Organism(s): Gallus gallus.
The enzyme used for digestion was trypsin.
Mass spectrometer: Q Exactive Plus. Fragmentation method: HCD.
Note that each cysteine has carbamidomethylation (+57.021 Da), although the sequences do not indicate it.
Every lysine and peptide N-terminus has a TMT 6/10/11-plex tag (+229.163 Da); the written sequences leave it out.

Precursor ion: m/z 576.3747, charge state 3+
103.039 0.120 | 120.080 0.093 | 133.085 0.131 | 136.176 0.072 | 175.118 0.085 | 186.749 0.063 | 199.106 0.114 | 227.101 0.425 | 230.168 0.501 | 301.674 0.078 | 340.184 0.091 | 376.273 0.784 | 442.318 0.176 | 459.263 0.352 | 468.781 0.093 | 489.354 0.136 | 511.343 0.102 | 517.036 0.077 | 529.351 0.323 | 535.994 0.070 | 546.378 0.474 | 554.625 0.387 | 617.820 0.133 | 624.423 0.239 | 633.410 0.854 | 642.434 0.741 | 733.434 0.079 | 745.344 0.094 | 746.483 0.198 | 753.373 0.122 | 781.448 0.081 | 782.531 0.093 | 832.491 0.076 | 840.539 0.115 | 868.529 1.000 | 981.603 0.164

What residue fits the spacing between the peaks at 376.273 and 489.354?
The gap is 113.081, which matches leucine or isoleucine (L/I), residue mass 113.084.

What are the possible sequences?
1. LVSIPELLSGIK: 99%

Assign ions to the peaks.
internal PE-CO 199.11; internal PE 227.10; tag ion 230.17; internal IPE 340.18; y(1) 376.27; b(2) 442.32; y(2) 489.35; b(3)-H2O 511.34; b(3) 529.35; y(3) 546.38; b(4)-H2O 624.42; y(4) 633.41; b(4) 642.43; a(6) 840.54; b(6) 868.53; b(7) 981.60

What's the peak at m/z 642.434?
The identity of the m/z 642.434 peak is b(4): the first 4 residues (LVSI), charge 1+.

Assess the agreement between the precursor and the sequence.
The error is +0.7 ppm relative to the theoretical m/z of 576.3743.

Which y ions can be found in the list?
y1, y2, y3 and y4.

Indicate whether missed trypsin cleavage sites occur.
No site was missed.